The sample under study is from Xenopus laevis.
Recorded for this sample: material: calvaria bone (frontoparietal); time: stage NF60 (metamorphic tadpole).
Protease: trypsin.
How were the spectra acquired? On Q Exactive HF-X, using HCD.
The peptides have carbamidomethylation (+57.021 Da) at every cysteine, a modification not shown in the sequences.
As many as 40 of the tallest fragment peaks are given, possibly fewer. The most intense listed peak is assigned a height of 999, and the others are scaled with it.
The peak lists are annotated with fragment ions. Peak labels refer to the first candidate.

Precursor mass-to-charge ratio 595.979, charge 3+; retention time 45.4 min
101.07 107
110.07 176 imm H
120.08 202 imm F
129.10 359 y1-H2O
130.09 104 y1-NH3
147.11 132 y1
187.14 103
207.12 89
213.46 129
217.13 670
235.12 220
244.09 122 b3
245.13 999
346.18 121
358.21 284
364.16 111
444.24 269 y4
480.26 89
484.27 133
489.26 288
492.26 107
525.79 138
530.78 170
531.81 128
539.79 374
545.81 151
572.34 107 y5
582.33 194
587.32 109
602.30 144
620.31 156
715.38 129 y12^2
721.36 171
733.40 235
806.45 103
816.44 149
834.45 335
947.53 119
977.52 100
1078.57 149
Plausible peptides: {"N(+0.98)GAIHMFSELIKPAEK": 0.85}
PTMs: deamidation on N1; Elemental formula: C80H128N20O24S; Intensity explained: 20%; Backbone bonds with an ion: 5 of 15